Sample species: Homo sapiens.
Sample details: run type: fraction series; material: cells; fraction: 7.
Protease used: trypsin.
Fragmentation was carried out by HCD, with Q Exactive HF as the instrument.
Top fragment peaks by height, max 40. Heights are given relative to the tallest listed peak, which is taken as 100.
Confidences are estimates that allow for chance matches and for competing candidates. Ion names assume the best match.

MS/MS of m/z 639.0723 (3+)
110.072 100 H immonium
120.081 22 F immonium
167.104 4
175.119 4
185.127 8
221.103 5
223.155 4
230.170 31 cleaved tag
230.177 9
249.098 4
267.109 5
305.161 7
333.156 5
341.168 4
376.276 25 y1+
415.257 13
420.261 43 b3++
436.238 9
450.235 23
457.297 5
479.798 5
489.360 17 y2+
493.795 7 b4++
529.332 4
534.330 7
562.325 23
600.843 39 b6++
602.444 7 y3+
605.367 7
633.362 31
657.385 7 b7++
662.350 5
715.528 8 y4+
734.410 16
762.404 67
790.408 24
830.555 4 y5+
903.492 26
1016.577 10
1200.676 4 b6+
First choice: [TMT6plex]-K[TMT6plex]HDFVDLIIK[TMT6plex]
Certainty: 99%
Mods: a TMT 6/10/11-plex tag on the N-terminus, a TMT 6/10/11-plex tag on K1 and a TMT 6/10/11-plex tag on K10 | Cleavages seen: 7 of 9 | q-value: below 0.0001 | Source protein: Serine/threonine-protein phosphatase 6 regulatory subunit 3 (PPP6R3, Q5H9R7) | Species: Homo sapiens | Stretches of unproven order: K1-D3